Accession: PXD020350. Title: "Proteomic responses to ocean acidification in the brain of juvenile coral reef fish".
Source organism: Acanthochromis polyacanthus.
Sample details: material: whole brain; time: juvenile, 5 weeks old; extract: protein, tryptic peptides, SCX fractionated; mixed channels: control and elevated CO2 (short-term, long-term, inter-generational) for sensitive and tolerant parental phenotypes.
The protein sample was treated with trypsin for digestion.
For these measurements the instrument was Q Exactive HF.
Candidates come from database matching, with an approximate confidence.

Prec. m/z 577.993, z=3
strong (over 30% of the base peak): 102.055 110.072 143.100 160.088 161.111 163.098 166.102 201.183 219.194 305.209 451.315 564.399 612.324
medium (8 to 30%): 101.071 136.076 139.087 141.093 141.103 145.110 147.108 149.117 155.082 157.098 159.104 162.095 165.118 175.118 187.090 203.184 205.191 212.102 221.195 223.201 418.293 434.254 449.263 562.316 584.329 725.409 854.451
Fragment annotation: 451.315 is y1+ +K(+304.21) | 564.399 is y2+ +L | 449.263 is b2+ +(+304.21)-SG | 612.324 is b3+ +Y | 725.409 is b4+ +I | 854.451 is b5+ +E | 584.329 is a3+ | 102.055 is Imm-E | 136.076 is Imm-Y | 305.209 is whole tag
Top hit: (+304.21)-SGYIEANELK(+304.21) - 0.99
Formula: C63[13C]14H126N18[15N]2O24 | Calculated mass: 1730.9664 Da | Share of listed intensity explained: 35% | Bonds covered: 6 of 9 | Organism: Acanthochromis polyacanthus | Neutral mass: 1730.957 Da | Residues the ladder does not order: S1-G2, A6-E8